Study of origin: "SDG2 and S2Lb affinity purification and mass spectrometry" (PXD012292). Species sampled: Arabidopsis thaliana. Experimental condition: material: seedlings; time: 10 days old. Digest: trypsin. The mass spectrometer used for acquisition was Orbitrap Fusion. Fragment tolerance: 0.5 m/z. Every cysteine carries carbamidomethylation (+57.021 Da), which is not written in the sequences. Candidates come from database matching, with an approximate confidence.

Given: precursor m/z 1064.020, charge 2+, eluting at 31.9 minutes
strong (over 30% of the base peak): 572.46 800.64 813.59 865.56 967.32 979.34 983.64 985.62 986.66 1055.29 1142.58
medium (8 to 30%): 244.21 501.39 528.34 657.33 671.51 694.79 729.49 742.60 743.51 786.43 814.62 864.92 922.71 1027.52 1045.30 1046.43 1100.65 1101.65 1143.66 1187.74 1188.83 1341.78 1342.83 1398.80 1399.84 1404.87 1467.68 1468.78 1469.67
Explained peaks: 244.21 -> y2 | 501.39 -> y4 | 528.34 -> b5 | 572.46 -> y5 | 671.51 -> y6 | 729.49 -> b8 | 742.60 -> y7 | 786.43 -> b9 | 800.64 -> y18++ | 813.59 -> y8 | 814.62 -> y8 isotope | 864.92 -> y19++ | 922.71 -> y20++ | 979.34 -> y21++ | 985.62 -> y10 | 986.66 -> y10 isotope | 1027.52 -> b12 | 1055.29 -> precursor-H2O++ | 1100.65 -> y11 | 1101.65 -> y11 isotope | 1142.58 -> b13 | 1143.66 -> b13 isotope | 1187.74 -> y12 | 1188.83 -> y12 isotope | 1341.78 -> y14 | 1342.83 -> y14 isotope | 1398.80 -> y15 | 1399.84 -> y15 isotope | 1468.78 -> y16-NH3 | 1469.67 -> y16-NH3 isotope
Candidate: AVLDEGGSGPGSN(deam)GDAAVATRPK
How sure: 0.95
Matched intensity: 81% | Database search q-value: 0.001 | Taxon: Arabidopsis thaliana | Order not shown by the fragments: A1-V2, G6-S8, P10-G11, G14-D15, T20-R21, P22-K23